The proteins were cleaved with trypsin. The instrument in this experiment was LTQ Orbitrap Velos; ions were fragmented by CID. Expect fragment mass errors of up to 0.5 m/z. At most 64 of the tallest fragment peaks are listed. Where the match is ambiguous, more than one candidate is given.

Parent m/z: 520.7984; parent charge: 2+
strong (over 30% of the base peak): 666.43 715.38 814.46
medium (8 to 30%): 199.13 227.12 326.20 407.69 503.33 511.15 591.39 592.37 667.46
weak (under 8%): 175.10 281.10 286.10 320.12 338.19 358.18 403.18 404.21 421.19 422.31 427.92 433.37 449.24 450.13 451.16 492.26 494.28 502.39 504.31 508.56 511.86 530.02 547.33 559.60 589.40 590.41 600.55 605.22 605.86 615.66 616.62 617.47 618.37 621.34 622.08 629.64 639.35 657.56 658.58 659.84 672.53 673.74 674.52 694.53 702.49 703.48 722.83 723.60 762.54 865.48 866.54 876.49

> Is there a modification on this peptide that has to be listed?
Negative.

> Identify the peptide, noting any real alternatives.
IIVPAWEGR [98%]

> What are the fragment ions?
- 715.38: y6
- 358.18: y6^2
- 814.46: y7 +V
- 407.69: y7^2
- 227.12: b2 +II
- 326.20: b3 +V
- 199.13: a2
- 511.86: parent-H2O^2

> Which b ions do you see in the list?
b2 and b3.

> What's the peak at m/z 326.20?
m/z 326.20 is identified as b3, representing the first 3 residues (IIV), charge 1+.

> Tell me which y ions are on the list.
y6 and y7.